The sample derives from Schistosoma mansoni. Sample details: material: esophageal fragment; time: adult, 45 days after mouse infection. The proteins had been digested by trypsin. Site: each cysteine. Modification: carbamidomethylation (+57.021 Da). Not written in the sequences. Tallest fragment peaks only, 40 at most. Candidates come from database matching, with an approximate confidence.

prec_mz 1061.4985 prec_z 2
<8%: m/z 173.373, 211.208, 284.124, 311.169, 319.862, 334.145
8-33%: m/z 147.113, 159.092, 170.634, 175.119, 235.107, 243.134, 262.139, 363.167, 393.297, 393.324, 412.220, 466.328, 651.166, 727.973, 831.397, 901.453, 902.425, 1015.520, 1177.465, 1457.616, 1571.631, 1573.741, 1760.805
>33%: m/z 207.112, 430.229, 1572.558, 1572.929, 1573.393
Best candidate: SFQWDESNILATYHPADK, probability 0.99
Molecular formula: C96H136N24O31; Mass error: +1.0 ppm; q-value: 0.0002; Order taken from the database: S1-F2, D5-I9, L10-A11, T12-H14, P15-A16
Peak annotations: 147.11 = y(1); 159.09 = immonium W; 207.11 = a(2); 235.11 = b(2); 262.14 = y(2); 284.12 = internal PAD; 363.17 = b(3); 412.22 = y(4)-H2O; 430.23 = y(4); 831.40 = y(7); 1015.52 = y(9); 1573.74 = y(14)